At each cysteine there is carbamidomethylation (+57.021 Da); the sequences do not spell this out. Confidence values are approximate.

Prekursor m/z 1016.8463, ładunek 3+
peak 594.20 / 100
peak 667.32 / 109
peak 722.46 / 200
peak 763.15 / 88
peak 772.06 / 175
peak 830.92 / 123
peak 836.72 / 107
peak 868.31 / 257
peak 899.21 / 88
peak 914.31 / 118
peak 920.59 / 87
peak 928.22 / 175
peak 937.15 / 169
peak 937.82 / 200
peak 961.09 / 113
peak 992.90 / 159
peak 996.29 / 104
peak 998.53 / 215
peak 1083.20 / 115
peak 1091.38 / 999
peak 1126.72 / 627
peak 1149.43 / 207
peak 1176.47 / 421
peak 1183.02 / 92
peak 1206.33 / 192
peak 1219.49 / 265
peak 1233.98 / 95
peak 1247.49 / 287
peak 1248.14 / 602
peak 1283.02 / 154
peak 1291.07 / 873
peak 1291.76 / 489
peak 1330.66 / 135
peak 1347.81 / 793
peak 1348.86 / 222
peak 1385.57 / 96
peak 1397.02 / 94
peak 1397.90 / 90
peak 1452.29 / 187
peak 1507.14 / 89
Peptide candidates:
1. VGVVLSGGQAPGGHNVICGIFDYLQEYAK - 0.90
Modifications: only the fixed ones | Chemical formula: C137H210N36O41S | Backbone bonds with an ion: 13 of 28 | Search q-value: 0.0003 | Source protein: Pyrophosphate--fructose 6-phosphate 1-phosphotransferase subunit beta (PFP-BETA, A3BA88) | Location: 98-126 | Taxon: Oryza sativa | Observed mass: 3047.517 Da
Assigned peaks:
1091.38: y19(2+)
1291.07: y24(2+)
1347.81: y25(2+)
1126.72: y20(2+)
1176.47: y9
1247.49: y23(2+)
1219.49: y22(2+)
868.31: b10
1149.43: b23(2+)
1206.33: b24(2+)
772.06: b17(2+)
937.15: b20(2+)
1330.66: b15
914.31: y7
594.20: b7-H2O
1397.02: y26(2+)

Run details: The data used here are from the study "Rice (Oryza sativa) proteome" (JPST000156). The origin of the sample is Oryza sativa. Digestion protease: trypsin. Instrument for these spectra: LTQ Orbitrap. Expect fragment mass errors of up to 0.5 m/z.